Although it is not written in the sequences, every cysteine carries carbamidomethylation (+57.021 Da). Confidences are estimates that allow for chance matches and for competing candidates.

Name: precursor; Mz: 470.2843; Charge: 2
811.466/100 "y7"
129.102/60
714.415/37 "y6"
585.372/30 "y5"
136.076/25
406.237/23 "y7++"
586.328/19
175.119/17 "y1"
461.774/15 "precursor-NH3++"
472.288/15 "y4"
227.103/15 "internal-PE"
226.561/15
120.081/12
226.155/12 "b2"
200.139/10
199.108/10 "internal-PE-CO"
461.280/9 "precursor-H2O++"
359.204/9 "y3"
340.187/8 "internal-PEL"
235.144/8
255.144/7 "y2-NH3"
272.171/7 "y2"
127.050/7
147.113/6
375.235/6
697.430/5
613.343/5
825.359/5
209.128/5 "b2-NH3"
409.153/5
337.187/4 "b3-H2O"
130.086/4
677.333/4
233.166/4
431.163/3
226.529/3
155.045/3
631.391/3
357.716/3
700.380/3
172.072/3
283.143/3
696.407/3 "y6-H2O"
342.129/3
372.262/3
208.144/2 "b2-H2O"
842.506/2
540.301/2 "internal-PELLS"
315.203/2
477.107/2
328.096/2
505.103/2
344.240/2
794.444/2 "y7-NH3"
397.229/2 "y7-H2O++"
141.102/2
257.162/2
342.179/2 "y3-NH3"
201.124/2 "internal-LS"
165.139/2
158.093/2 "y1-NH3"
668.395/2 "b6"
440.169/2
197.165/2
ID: KPELLSPR
Confidence: near certain, 99%
PTMs: none | Precursor mass error: -0.9 ppm | Matched intensity: 57% | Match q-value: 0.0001 | From protein: Fibronectin type III domain-containing protein (Ferpe_0089, H9U9Q8) | Protein positions: 36-43 | Measured neutral mass: 938.554 Da | Residues whose order the peaks leave open: none

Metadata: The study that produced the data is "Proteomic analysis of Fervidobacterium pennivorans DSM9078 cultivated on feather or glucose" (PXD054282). The biological material was derived from Fervidobacterium pennivorans DSM 9078. Digestion of the proteins employed trypsin. Recorded on Orbitrap Exploris 480.